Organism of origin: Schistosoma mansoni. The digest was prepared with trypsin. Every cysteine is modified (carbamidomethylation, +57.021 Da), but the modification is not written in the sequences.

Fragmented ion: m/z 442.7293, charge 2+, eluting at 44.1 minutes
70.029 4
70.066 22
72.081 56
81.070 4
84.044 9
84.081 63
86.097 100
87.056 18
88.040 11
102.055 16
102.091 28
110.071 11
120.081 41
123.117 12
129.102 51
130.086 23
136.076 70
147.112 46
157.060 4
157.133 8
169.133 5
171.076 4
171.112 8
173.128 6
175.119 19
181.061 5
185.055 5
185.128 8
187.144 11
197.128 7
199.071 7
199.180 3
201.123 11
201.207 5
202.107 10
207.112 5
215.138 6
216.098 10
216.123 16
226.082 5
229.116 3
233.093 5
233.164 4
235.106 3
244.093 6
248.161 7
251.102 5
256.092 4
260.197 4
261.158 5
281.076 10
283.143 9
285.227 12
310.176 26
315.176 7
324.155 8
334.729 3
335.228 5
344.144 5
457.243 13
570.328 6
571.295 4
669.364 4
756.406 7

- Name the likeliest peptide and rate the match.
  1) NEALFYK (prob. 99%)

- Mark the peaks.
  84.044 is imm. E-H2O, 84.081 is imm. K-NH3, 86.097 is imm. L/I, 87.056 is a1, 102.055 is imm. E, 120.081 is imm. F, 129.102 is y1-H2O, 130.086 is y1-NH3, 136.076 is imm. Y, 147.112 is y1, 216.098 is a2, 226.082 is b2-H2O, 244.093 is b2, 310.176 is y2, 457.243 is y3, 570.328 is y4

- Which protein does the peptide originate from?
  Malic enzyme (A0A3Q0KLC0), residues 111 to 117; number of other genes with the same peptide: 1.